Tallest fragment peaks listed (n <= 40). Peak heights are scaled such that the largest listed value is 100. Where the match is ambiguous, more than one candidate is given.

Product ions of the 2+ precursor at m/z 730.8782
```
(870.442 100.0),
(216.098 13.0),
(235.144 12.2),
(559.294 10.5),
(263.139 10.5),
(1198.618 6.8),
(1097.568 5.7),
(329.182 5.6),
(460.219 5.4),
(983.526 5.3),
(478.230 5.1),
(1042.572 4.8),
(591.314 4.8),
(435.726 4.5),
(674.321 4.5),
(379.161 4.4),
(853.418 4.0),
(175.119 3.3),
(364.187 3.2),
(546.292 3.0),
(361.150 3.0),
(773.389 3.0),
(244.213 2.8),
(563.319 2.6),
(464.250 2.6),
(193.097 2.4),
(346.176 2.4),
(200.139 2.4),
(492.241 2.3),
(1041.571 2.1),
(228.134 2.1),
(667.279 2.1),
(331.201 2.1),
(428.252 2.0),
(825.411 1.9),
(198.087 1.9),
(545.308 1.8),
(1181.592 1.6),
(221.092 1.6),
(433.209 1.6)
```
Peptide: VYTNIPVDQQQR, 0.99
Modified residues: none; Elemental formula: C63H101N19O21; Calculated monoisotopic mass: 1459.7419 Da; Share of listed intensity explained: 87%; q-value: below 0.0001; Source protein: V-type proton ATPase subunit a (EHI_074020, C4M2Z1); Residues: 223-234
Assigned peaks: 175.119 y1; 559.294 y4; 674.321 y5; 773.389 y6; 870.442 y7; 435.726 y7²⁺; 983.526 y8; 1097.568 y9; 1198.618 y10; 263.139 b2; 364.187 b3; 478.230 b4; 591.314 b5; 853.418 y7-NH3; 1181.592 y10-NH3; 346.176 b3-H2O; 460.219 b4-H2O; 235.144 a2; 563.319 a5; 198.087 int(TN-H2O); 200.139 int(NI-CO); 216.098 int(TN); 228.134 int(NI); 329.182 int(TNI); 361.150 int(YTN-H2O); 379.161 int(YTN)

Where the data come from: The origin of the sample is Entamoeba histolytica HM-1:IMSS. Experimental condition: strain: HM-1:IMSS; material: trophozoites; genotype: HA-EhRacM overexpression; treatment: DSP crosslinking; medium: BIS medium; extract: anti-HA co-immunoprecipitation eluate. Cleavage enzyme: trypsin. Measured on Orbitrap Fusion Lumos.